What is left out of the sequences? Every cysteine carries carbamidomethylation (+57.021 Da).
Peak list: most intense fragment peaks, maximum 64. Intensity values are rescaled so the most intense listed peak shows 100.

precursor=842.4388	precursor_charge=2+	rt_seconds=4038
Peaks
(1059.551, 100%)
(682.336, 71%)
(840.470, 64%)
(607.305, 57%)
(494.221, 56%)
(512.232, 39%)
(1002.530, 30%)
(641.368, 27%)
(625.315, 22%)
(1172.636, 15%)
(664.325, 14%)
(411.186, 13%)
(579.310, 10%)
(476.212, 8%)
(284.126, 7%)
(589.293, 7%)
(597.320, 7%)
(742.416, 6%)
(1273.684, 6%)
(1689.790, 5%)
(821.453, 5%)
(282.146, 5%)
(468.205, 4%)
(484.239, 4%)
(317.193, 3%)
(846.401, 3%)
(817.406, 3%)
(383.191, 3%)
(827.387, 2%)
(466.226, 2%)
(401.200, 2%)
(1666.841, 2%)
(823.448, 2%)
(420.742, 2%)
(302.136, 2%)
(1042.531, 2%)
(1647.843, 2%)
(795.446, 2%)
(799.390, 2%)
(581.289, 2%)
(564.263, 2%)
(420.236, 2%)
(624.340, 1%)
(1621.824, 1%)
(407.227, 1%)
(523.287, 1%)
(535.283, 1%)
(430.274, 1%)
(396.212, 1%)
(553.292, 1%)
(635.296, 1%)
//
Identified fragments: 317.193 [y3 +AAR], 430.274 [y4 +L], 641.368 [y6 +PN], 742.416 [y7 +T], 420.236 [y8^2+ +P], 1002.530 [y9 +Y], 1059.551 [y10 +G], 1172.636 [y11 +I], 1273.684 [y12 +T], 282.146 [b3 +[-17.0265]-QVA], 411.186 [b4 +E], 512.232 [b5 +T], 625.315 [b6 +I], 682.336 [b7 +G], 624.340 [y6-NH3], 821.453 [y8-H2O], 1042.531 [y10-NH3], 494.221 [b5-H2O], 607.305 [b6-H2O], 664.325 [b7-H2O], 827.387 [b8-H2O], 383.191 [a4], 484.239 [a5], 597.320 [a6], 401.200 [VAET internal], 523.287 [PTPNL internal]
Top hit: [-17.0265]-QVAETIGYPTPNLAAR
Chance of being right: 99%
PTMs: cyclisation to pyroglutamate on the N-terminus
Monoisotopic mass: 1682.8628 Da
Error: +0.2 ppm
Cleavages seen: 10 of 15
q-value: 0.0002
Source protein: Spermidine/putrescine-binding periplasmic protein (potD, P0AFK9)
Species: Escherichia coli
Observed mass: 1682.863 Da

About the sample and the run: Species of origin: Escherichia coli. The proteins underwent trypsin digestion. Instrument | timsTOF Pro.